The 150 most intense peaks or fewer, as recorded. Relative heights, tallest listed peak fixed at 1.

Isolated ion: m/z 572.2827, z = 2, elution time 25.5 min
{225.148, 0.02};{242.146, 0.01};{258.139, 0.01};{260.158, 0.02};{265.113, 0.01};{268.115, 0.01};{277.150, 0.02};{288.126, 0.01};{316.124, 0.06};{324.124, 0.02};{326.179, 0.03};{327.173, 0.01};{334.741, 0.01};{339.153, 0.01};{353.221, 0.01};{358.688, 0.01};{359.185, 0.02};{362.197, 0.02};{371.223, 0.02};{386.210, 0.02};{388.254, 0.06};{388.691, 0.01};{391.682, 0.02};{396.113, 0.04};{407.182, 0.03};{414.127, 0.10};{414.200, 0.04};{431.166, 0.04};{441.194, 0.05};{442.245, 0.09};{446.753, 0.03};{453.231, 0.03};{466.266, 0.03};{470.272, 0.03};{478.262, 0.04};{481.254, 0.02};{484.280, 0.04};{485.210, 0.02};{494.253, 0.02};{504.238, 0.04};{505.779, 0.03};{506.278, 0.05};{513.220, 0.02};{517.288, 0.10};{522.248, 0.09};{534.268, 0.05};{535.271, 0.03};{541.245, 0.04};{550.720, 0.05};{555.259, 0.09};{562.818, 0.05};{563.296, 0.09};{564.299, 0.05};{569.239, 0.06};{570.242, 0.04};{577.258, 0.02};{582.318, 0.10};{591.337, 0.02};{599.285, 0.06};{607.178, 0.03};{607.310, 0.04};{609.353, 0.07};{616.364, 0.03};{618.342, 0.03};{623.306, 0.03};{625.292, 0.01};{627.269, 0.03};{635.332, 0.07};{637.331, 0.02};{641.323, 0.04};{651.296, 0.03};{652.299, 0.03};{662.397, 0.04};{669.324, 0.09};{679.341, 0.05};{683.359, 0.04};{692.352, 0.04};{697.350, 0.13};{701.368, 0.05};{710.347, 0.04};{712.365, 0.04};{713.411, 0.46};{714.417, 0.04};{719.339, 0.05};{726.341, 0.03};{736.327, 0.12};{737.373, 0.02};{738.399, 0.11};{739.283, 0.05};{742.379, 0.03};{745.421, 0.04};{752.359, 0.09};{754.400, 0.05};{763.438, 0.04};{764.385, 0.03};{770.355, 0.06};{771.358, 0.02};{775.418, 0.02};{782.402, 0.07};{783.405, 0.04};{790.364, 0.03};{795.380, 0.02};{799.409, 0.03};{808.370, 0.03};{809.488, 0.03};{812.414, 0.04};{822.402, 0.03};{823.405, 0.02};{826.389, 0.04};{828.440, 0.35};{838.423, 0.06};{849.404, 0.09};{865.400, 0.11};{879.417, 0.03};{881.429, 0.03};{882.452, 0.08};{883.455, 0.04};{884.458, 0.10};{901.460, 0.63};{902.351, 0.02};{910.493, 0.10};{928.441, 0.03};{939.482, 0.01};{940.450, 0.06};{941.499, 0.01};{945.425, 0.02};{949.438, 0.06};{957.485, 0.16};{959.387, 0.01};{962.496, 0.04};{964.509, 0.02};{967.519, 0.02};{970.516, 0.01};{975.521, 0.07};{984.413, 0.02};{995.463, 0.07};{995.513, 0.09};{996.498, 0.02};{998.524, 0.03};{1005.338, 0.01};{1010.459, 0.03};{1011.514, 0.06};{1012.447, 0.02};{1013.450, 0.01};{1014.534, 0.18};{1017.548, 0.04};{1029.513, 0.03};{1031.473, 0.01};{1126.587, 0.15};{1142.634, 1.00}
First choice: WEDPVEKQL (almost certain)
Elemental formula: C52H78N12O17
Calculated mass: 1142.5608 Da
Explained intensity: 22%
Bond coverage: 8 of 8
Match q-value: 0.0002
Observed mass: 1142.551 Da
Residues the ladder does not order: none
Matched peaks:
ion	m/z
y2-H2O+	242.146
y2+	260.158
a2+	288.126
b2+	316.124
y3-NH3+	371.223
y3+	388.254
b3+	431.166
int. EDPV	441.194
y4+	517.288
precursor-H2O++	563.296
int. PVEKQ	582.318
a5+	599.285
y5+	616.364
b5+	627.269
y6+	713.411
y6+ 13C	714.417
y7+	828.440
y8-H2O+	939.482
y8-NH3+	940.450
y8+	957.485
b8-NH3+	995.463
b8+	1012.447
b8+ 13C	1013.450

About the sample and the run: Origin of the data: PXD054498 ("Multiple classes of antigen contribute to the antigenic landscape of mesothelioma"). Sample origin: Homo sapiens. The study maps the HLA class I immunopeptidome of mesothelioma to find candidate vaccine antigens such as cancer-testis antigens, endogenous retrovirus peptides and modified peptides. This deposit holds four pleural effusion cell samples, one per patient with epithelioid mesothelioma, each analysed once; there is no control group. Experimental condition: material: pleural effusion cells; clinical group: epithelioid malignant pleural mesothelioma; extract: HLA class I peptides (W6/32 immunoprecipitation). A protease was not used on the sample before the peptides were measured. Data acquired on Bruker Daltonics timsTOF series.